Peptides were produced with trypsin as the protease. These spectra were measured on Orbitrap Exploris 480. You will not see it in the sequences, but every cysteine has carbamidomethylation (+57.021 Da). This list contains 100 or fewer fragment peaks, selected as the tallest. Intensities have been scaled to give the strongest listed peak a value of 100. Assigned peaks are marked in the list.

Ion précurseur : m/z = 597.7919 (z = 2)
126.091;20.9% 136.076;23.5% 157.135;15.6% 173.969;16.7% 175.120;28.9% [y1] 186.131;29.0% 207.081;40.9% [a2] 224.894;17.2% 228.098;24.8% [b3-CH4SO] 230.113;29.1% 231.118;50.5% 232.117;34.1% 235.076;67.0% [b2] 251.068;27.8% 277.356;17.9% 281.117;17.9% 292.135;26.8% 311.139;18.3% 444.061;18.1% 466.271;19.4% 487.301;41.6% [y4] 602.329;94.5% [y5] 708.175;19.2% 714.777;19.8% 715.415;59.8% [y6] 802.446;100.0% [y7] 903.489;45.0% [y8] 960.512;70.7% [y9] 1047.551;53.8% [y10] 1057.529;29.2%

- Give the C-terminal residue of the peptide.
  R, arginine.

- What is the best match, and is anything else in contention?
  #1 M(+15.99)SGTSIDAQIR, firm, 99%

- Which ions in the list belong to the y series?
  y1, y4, y5, y6, y7, y8, y9 and y10.

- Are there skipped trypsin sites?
  Missed cleavages: none.